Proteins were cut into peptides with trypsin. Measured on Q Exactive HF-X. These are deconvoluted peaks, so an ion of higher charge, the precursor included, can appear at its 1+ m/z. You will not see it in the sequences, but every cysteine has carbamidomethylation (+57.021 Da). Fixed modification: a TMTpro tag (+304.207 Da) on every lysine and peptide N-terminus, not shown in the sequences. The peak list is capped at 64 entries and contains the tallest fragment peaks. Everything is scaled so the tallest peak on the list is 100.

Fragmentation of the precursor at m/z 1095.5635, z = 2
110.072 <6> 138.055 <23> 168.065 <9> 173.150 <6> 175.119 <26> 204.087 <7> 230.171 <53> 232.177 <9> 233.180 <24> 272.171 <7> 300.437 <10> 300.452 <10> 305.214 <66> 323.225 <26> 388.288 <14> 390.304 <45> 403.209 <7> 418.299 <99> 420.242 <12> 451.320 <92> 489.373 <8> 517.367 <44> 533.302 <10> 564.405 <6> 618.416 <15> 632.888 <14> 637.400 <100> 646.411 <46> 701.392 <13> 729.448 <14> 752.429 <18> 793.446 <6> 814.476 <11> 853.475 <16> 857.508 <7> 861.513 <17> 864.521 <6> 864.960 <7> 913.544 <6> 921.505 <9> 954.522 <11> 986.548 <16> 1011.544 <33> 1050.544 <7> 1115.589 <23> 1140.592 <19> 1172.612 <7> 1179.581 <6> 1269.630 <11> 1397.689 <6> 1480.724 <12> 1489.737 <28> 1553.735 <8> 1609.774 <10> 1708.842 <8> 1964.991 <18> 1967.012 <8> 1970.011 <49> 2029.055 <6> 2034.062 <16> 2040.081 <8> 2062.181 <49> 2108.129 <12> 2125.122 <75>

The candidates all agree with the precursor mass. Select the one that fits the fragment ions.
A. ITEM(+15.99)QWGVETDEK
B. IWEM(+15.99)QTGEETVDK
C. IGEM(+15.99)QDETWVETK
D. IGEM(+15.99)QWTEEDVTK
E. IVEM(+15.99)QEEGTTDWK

E fits best. b and y ions matched to peaks: 2 for A, 2 for B, 2 for C, 2 for D and 17 for E.

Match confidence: confident
Fragment ions: 305.214 = intact tag; 390.304 = a1; 418.299 = b1; 451.320 = y1; 489.373 = a2; 517.367 = b2; 618.416 = a3; 637.400 = y2; 646.411 = b3; 729.448 = b4-CH4SO; 752.429 = y3; 793.446 = b4; 853.475 = y4; 857.508 = b5-CH4SO; 921.505 = b5; 954.522 = y5; 986.548 = b6-CH4SO; 1011.544 = y6; 1050.544 = b6; 1115.589 = b7-CH4SO; 1140.592 = y7; 1172.612 = b8-CH4SO; 1179.581 = b7; 1269.630 = y8; 1397.689 = y9; 1480.724 = y10-CH4SO; 1489.737 = b11-CH4SO; 1553.735 = b11; 1609.774 = y11-CH4SO; 1708.842 = y12-CH4SO